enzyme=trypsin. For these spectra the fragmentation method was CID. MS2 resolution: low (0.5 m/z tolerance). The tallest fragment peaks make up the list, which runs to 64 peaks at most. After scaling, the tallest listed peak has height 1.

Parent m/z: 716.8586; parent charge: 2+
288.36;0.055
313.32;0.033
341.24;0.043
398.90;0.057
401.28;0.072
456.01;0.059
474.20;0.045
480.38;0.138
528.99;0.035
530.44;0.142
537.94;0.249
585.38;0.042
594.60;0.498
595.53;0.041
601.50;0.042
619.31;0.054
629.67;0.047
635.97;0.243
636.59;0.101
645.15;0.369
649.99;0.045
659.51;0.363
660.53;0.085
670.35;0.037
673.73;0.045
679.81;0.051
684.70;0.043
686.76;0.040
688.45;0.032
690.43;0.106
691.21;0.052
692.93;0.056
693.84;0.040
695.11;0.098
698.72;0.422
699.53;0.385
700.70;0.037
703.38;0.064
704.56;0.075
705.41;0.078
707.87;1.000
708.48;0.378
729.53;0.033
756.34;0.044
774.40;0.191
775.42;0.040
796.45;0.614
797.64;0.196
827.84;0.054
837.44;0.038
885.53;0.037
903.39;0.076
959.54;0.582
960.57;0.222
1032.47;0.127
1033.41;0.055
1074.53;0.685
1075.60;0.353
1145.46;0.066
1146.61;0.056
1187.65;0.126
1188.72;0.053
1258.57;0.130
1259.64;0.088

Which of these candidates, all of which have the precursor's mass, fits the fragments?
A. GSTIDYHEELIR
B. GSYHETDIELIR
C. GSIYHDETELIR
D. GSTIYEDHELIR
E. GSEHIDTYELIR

Candidate A: GSTIDYHEELIR.

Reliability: secure, 99%
What each peak is:
* 288.36 = y(2)
* 401.28 = y(3)
* 530.44 = y(4)
* 659.51 = y(5)
* 796.45 = y(6)
* 398.90 = y(6)^2
* 959.54 = y(7)
* 480.38 = y(7)^2
* 1074.53 = y(8)
* 537.94 = y(8)^2
* 1187.65 = y(9)
* 594.60 = y(9)^2
* 645.15 = y(10)^2
* 688.45 = y(11)^2
* 474.20 = b(5)
* 774.40 = b(7)
* 903.39 = b(8)
* 1032.47 = b(9)
* 1145.46 = b(10)
* 1258.57 = b(11)
* 635.97 = y(10)-H2O^2
* 341.24 = b(4)-H2O
* 619.31 = b(6)-H2O
* 756.34 = b(7)-H2O
* 885.53 = b(8)-H2O
* 707.87 = precursor-H2O^2
* 660.53 = y(5) isotope
* 775.42 = b(7) isotope
* 797.64 = y(6) isotope
* 960.57 = y(7) isotope
* 1033.41 = b(9) isotope
* 1075.60 = y(8) isotope
* 1146.61 = b(10) isotope
* 1188.72 = y(9) isotope
* 1259.64 = b(11) isotope